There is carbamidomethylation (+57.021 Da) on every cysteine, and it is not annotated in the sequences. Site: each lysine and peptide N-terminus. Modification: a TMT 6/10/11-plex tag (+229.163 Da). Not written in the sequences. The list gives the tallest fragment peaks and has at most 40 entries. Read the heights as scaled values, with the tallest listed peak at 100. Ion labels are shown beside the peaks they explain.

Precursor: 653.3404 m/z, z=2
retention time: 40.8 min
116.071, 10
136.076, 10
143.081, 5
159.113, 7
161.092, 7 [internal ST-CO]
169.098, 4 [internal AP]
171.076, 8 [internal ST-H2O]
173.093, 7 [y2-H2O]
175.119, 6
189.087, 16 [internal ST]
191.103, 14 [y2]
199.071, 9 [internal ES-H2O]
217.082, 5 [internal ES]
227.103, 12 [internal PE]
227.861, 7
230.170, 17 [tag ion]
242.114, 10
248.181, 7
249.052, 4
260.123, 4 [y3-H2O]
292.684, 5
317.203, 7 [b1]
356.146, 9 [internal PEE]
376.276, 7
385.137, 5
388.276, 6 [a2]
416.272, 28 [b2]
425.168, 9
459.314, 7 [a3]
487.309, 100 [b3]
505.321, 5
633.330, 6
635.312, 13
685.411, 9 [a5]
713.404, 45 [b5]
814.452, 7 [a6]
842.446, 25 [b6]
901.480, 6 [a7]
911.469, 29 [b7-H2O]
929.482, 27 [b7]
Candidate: SVAPEESVSTA (0.99)
Elemental formula: C52[13C]4H93N12[15N]O22
Monoisotopic mass: 1304.6663 Da
Precursor error: -0.0 ppm
Intensity explained: 78%
Bond coverage: 7 of 10
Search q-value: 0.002
From protein: 205 kDa microtubule-associated protein (Map205, P23226)
Location: 736-746
Precursor neutral mass: 1304.666 Da

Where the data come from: The sample derives from Drosophila melanogaster. Experimental condition: extract: iPOND streptavidin pull-down of EdU-labelled nascent chromatin; multiplexed conditions: EdU pulse and thymidine chase replicates. Proteins were digested with trypsin. Fragmentation: HCD.